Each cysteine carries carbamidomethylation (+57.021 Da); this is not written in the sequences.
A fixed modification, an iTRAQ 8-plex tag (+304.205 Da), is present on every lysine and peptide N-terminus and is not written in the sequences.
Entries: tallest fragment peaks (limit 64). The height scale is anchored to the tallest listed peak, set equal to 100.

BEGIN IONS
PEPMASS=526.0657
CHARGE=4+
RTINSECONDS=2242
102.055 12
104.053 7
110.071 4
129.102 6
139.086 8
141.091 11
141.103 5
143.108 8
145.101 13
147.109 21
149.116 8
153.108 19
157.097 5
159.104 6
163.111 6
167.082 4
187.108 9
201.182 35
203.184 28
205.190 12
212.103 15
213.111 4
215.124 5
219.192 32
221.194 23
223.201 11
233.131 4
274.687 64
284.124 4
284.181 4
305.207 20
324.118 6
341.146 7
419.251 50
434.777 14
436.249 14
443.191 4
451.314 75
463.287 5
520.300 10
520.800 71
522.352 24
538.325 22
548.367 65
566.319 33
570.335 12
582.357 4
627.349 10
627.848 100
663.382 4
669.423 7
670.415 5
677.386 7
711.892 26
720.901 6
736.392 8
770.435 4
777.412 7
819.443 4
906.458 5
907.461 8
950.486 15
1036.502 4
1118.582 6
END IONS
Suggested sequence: MKGDVDVSLPK
ID confidence: 99%
Could also be: -
Modifications: only the fixed ones | Molecular formula: C72[13C]21H161N22[15N]3O26S | Calculated mass: 2100.2381 Da | Precursor error: -2.1 ppm | Share of listed intensity explained: 47% | Bonds covered: 10 of 10 | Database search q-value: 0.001 | Neutral mass: 2100.234 Da | Residues the ladder does not order: none
Matched peaks: imm(M) 104.05; internal VS 187.11; y2²⁺ 274.69; tag ion 305.21; b2²⁺ 434.78; b1 436.25; y1 451.31; b3²⁺ 463.29; b4²⁺ 520.80; y2 548.37; b5²⁺ 570.34; b6²⁺ 627.85; b7²⁺ 677.39; b8-H2O²⁺ 711.89; b8²⁺ 720.90

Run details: Organism(s): Capra hircus. Conditions of this sample: strain: Anhui white goat; material: ovary; itraq mix: prepubertal and pubertal ovaries. The protease used was trypsin. The spectra were recorded on Q Exactive HF.